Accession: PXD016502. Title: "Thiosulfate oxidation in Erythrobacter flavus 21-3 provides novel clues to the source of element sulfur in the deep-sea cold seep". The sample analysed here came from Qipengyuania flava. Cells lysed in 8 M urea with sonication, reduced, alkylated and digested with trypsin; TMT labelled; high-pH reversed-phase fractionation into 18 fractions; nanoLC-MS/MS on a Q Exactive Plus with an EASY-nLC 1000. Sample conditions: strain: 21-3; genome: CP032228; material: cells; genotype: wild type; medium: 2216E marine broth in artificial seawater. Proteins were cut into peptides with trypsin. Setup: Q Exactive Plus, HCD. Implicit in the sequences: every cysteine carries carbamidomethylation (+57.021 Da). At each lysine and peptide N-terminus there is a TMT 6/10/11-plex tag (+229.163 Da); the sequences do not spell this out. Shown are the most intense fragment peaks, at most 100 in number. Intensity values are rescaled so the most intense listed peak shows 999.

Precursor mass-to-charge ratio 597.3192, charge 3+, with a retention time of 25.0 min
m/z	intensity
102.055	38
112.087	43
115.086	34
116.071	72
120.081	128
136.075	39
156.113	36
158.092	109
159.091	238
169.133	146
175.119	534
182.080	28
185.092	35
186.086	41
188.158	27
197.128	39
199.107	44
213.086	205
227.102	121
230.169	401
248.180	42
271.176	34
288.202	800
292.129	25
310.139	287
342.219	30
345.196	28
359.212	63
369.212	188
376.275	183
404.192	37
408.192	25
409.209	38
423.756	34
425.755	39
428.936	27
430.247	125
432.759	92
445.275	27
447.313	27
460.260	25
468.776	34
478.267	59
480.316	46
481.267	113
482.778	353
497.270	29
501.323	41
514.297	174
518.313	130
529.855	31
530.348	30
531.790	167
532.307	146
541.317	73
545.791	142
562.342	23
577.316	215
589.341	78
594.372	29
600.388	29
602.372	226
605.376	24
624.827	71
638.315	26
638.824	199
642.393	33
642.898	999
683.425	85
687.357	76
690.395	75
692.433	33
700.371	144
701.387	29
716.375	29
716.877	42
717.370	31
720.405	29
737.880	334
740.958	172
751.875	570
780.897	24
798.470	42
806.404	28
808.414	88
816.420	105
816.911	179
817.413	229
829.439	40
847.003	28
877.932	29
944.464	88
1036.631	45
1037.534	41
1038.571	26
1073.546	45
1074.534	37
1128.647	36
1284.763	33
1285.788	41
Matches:
1. EAFLRDEWPEIR 0.99
Explained intensity: 42%; Cleavages seen: 11 of 11; Neutral mass: 1788.936 Da
Fragment assignments: 175.119 y1, 288.202 y2, 514.297 y4, 700.371 y5, 944.464 y7, 716.375 y11++, 359.212 b1, 430.247 b2, 577.316 b3, 690.395 b4, 423.756 b5++, 481.267 b6++, 545.791 b7++, 638.824 b8++, 687.357 b9++, 751.875 b10++, 808.414 b11++, 158.092 y1-NH3, 271.176 y2-NH3, 497.270 y4-NH3, 1073.546 b7-NH3, 102.055 imm E, 112.087 imm R-NH3, 120.081 imm F, 159.091 imm W, 230.169 intact tag, 716.877 y11++ isotope